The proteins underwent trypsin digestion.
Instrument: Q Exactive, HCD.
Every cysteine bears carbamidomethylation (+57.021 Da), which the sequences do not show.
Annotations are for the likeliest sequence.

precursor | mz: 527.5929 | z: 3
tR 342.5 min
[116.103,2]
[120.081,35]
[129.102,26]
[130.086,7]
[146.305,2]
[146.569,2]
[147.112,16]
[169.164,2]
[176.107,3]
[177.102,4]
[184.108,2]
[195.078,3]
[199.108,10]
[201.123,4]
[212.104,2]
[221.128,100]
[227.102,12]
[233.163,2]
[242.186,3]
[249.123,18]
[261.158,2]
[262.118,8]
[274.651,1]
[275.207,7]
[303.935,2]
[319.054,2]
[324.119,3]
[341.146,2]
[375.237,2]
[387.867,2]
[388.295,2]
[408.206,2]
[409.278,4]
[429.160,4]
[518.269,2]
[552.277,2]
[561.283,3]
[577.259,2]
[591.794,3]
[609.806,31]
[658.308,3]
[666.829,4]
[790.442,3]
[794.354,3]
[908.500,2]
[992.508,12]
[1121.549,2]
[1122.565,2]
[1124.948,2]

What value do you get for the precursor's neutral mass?
From (m/z − 1.00728) × 3 we get 1579.757 Da.

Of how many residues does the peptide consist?
13 residues long.

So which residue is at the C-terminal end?
K, lysine.

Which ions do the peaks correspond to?
immonium F at 120.081; y1-H2O at 129.102; y1-NH3 at 130.086; y1 at 147.112; int. NP-CO at 184.108; int. PE-CO at 199.108; int. NP at 212.104; a2 at 221.128; int. PE at 227.102; int. LK at 242.186; b2 at 249.123; int. FN at 262.118; y2 at 275.207; int. NPE at 341.146; y3 at 388.295; int. PESD at 429.160; y9-H2O++ at 552.277; y9++ at 561.283; y10++ at 609.806; y11-NH3++ at 658.308; y11++ at 666.829; y6 at 790.442; y8 at 992.508; y9 at 1121.549

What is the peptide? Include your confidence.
{"TFNPESDCEILKK": "99%"}